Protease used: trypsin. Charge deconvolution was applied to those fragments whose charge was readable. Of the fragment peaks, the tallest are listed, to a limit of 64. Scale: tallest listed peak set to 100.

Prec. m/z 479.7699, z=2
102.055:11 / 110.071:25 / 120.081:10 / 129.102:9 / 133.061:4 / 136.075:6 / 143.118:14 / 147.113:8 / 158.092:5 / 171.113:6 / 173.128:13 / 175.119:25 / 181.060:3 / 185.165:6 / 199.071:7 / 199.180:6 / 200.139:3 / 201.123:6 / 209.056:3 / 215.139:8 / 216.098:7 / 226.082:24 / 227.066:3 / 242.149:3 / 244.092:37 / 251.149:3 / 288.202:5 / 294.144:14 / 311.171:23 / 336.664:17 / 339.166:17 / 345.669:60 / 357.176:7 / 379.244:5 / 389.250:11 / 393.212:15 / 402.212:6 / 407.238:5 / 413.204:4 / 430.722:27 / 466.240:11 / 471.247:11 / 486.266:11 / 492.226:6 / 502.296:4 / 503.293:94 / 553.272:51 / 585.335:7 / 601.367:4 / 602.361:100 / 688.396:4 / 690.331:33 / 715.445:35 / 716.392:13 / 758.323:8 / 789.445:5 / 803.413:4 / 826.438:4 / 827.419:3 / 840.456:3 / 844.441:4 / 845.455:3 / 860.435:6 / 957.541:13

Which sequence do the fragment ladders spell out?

The precursor at m/z 479.7699, charge 2+, has a neutral mass of 957.525 Da.

In the y series, reading runs from the C-terminus and begins at water plus a proton (19.018):
y1 175.119: +156.101 = R
y2 288.202: +113.083 = L/I
y3 389.250: +101.048 = T
y4 503.293: +114.043 = N
y5 602.361: +99.068 = V
y6 715.445: +113.084 = L/I
MH+ - last y ion: 243.09 = a gap, perhaps D + Q, or E + N, or G + W

Reading the b ions from the N-terminus, with a proton (1.007) as the start:
b2 244.092: +243.085 = a gap, perhaps D + Q, or E + N, or G + W
b3 357.176: +113.084 = L/I

These steps get as far as {243.085}LVNTLR, leaving the gaps open. L stands for leucine or isoleucine, which have the same mass.

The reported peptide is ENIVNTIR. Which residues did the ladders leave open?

243.085 = EN (calculated 243.086)
The peptide's calculated mass is 957.524 Da.

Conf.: firm, 99%
Peak labels:
602.361 y5
503.293 y4
244.092 b2
715.445 y6
175.119 y1
226.082 b2-H2O
339.166 b3-H2O
102.055 a1
389.250 y3
486.266 y4-NH3
215.139 int(TI)
585.335 y5-NH3
357.176 b3
216.098 a2
288.202 y2
158.092 y1-NH3
227.066 b2-NH3